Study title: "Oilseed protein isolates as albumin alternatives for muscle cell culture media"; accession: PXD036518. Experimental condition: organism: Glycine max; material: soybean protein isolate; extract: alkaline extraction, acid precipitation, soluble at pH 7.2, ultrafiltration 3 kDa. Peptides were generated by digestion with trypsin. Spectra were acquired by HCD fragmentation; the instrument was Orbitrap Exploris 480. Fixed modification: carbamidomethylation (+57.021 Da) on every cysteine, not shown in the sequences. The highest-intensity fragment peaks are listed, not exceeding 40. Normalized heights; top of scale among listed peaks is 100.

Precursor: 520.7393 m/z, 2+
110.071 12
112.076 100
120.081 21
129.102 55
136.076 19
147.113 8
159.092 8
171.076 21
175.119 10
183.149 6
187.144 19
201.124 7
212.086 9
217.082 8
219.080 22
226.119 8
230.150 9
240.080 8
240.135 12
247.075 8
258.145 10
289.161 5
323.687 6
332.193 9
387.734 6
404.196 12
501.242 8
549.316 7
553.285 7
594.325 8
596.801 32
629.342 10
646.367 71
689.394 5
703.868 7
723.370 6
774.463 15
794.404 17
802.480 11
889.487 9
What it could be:
#1 DMAEYVGQK, 0.90
Chemical formula: C44H69N11O16S
Calculated mass: 1039.4644 Da
Intensity explained: 26%
Backbone bonds with an ion: 5 of 8
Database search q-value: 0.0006
Neutral mass: 1039.464 Da
Cleavage: one end was not made by the enzyme
Order not shown by the fragments: D1-M2, Y5-V6, G7-Q8
Interpreted peaks:
ion	m/z
y1-H2O	129.102
a2	219.080
Imm-Y	136.076
y7	794.404
y2-NH3	258.145
y3	332.193
b2	247.075
y1	147.113
y5	594.325
y6	723.370